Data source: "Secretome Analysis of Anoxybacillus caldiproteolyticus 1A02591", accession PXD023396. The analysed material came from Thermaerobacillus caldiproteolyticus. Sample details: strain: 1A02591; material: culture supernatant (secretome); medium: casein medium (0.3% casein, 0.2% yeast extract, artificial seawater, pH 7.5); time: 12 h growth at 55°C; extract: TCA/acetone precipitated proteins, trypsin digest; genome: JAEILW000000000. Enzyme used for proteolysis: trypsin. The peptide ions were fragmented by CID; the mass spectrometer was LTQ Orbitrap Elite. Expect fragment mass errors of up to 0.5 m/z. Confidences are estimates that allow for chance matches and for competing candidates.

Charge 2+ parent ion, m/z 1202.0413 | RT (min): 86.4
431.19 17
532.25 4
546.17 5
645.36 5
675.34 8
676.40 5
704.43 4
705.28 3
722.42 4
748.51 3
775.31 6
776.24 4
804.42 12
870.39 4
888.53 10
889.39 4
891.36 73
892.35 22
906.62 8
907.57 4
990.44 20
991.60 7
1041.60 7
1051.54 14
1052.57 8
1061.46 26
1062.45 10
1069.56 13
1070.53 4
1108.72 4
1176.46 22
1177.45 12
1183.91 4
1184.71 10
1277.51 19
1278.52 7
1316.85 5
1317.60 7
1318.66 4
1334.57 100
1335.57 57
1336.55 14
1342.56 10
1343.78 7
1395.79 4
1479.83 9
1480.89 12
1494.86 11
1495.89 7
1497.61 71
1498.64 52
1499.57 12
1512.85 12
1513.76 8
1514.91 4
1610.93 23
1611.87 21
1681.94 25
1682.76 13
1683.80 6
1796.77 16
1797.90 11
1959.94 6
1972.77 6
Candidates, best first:
* WGSLYDALYGTDAVSEEDGAQR | confident
Modifications: none; Molecular formula: C104H151N27O39; Mass error: +0.7 ppm; Share of listed intensity explained: 81%; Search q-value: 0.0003; Protein match: Malate synthase G (glcB, A0A7V9Z887); Protein positions: 134-155; Protein's organism: Thermaerobacillus caldiproteolyticus; Observed mass: 2402.068 Da; Order not fixed by the main ion series: W1-L4, A7-L8, G19-R22
Peaks accounted for:
431.19 17 y4
532.25 4 none
546.17 5 y5
645.36 5 none
675.34 8 y6
676.40 5 y6 13C
704.43 4 b6-H2O
705.28 3 none
722.42 4 b6
748.51 3 none
775.31 6 b7-H2O
776.24 4 b7-H2O 13C
804.42 12 y7
870.39 4 none
888.53 10 b8-H2O
889.39 4 none
891.36 73 y8
892.35 22 y8 13C
906.62 8 b8
907.57 4 b8 13C
990.44 20 y9
991.60 7 y9 13C
1041.60 7 a9
1051.54 14 b9-H2O
1052.57 8 b9-H2O 13C
1061.46 26 y10
1062.45 10 y10 13C
1069.56 13 b9
1070.53 4 b9 13C
1108.72 4 none
1176.46 22 y11
1177.45 12 y11 13C
1183.91 4 none
1184.71 10 none
1277.51 19 y12
1278.52 7 y12 13C
1316.85 5 none
1317.60 7 y13-NH3
1318.66 4 y13-NH3 13C
1334.57 100 y13
1335.57 57 y13 13C
1336.55 14 none
1342.56 10 b12
1343.78 7 none
1395.79 4 none
1479.83 9 none
1480.89 12 none
1494.86 11 none
1495.89 7 none
1497.61 71 y14
1498.64 52 y14 13C
1499.57 12 none
1512.85 12 b14
1513.76 8 b14 13C
1514.91 4 none
1610.93 23 none
1611.87 21 none
1681.94 25 y16
1682.76 13 y16 13C
1683.80 6 none
1796.77 16 y17
1797.90 11 y17 13C
1959.94 6 y18
1972.77 6 b18